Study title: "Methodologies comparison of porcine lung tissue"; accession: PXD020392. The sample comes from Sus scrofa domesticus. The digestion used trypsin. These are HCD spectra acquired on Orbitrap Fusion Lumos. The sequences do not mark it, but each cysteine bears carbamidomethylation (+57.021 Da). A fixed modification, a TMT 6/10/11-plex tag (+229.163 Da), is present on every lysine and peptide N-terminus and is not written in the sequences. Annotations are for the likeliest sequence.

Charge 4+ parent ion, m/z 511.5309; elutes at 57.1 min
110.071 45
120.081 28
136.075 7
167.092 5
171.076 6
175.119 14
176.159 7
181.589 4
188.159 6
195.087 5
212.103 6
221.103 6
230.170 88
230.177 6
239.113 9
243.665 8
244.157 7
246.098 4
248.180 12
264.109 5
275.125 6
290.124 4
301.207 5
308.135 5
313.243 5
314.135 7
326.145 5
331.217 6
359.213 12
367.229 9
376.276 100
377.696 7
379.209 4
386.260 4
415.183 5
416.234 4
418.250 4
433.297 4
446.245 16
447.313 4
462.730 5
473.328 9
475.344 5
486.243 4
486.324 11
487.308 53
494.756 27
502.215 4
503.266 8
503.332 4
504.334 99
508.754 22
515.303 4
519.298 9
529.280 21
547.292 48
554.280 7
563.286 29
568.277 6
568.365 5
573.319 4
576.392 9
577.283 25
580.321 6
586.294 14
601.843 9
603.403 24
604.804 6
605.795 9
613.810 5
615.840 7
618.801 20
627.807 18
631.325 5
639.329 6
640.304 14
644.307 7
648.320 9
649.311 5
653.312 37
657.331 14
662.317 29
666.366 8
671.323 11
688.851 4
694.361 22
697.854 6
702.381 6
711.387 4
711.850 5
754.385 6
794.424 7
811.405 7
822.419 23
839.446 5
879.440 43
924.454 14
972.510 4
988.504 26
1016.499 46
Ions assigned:
mz,ion
376.28,y1 +K
504.33,y2 +Q
603.40,y3 +V
359.21,b1 +E
446.25,b2 +S
547.29,b3 +T
694.36,b4 +F
822.42,b5 +Q
879.44,b6 +G
1016.50,b7 +H
508.75,b7²⁺
577.28,b8²⁺ +H
627.81,b9²⁺ +T
671.32,b10²⁺ +S
486.32,y2-H2O
487.31,y2-NH3
244.16,y2-NH3²⁺
666.37,y10-H2O²⁺
529.28,b3-H2O
568.28,b8-H2O²⁺
618.80,b9-H2O²⁺
662.32,b10-H2O²⁺
711.85,b11-H2O²⁺
331.22,a1
418.25,a2
519.30,a3
794.42,a5
988.50,a7
167.09,int(GH-CO)
195.09,int(GH)
221.10,int(HT-H2O)
239.11,int(HT)
275.13,int(HH)
308.14,int(HTS-H2O)
326.15,int(HTS)
110.07,Imm-H
120.08,Imm-F
230.17,tag ion
Ranking:
  ESTFQGHHTSVVQK | 99%
Molecular formula: C84[13C]8H145N23[15N]2O27; Theoretical neutral mass: 2042.0951 Da; Precursor error: -0.3 ppm; Share of listed intensity explained: 66%; Precursor neutral mass: 2042.094 Da